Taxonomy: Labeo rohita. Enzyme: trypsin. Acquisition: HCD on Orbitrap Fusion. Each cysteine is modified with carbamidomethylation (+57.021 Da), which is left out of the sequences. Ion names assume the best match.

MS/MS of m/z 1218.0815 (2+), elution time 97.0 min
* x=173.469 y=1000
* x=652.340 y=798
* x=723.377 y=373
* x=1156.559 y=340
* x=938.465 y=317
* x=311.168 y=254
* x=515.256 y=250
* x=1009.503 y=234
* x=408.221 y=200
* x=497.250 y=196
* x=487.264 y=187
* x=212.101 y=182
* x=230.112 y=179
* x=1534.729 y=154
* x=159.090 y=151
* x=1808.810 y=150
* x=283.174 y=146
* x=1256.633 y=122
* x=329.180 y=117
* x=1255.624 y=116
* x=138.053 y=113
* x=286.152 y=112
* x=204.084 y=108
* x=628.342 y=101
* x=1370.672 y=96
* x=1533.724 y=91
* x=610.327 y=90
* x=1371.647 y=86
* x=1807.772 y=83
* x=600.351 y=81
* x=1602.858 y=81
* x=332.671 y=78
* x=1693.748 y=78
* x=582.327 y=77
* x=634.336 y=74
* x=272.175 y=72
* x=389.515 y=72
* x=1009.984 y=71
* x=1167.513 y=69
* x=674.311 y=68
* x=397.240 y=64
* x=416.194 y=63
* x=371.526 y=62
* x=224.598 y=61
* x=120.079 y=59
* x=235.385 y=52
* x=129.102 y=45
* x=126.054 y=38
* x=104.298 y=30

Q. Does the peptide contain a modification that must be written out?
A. No modification to report.

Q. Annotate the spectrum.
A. 120.079 F immonium; 129.102 y1-H2O; 159.090 W immonium; 212.101 b3-H2O; 230.112 b3; 286.152 int. VW; 311.168 b4-H2O; 329.180 b4; 408.221 y4; 487.264 a5; 497.250 b5-H2O; 515.256 b5; 610.327 b6-H2O; 628.342 b6; 652.340 y6; 723.377 y7; 938.465 y9; 1009.503 y10; 1156.559 y11; 1255.624 y12; 1256.633 y12 isotope; 1370.672 y13; 1533.724 y14; 1534.729 y14 isotope; 1693.748 y15

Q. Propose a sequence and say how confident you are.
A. AGTVWINCYDVFASQAPFGGFK (99%)

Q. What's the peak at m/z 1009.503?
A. What appears at m/z 1009.503 is y10, namely the last 10 residues (ASQAPFGGFK), charge 1+.

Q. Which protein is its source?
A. Aldehyde dehydrogenase, mitochondrial (H4Q32_002220, A0ABQ8MNG5), residues 453 to 474.

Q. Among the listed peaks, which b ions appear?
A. b3, b4, b5 and b6.